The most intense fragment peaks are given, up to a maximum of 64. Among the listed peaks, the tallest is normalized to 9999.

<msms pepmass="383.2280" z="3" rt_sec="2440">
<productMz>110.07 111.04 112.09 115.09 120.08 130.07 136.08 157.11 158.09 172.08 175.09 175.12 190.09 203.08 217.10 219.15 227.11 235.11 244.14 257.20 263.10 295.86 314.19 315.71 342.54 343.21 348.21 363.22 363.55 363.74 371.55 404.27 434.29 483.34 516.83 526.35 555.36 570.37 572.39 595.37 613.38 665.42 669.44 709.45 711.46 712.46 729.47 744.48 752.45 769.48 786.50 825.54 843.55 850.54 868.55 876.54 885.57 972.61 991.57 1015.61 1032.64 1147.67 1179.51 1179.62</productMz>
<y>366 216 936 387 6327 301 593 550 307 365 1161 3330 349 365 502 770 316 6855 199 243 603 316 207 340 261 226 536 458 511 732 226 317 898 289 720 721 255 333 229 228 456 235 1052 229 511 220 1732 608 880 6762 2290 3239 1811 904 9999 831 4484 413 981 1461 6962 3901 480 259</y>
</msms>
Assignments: nothing assigned
Peptide candidates: no peptide assigned

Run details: Derived from Homo sapiens. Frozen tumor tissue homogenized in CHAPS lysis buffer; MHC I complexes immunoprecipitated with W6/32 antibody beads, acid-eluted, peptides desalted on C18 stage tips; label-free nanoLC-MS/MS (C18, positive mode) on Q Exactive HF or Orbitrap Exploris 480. The sample: material: lung tumor tissue; clinical group: non-small cell lung carcinoma; extract: MHC class I immunoprecipitation (W6/32), eluted peptides. Prep note: protease digestion skipped.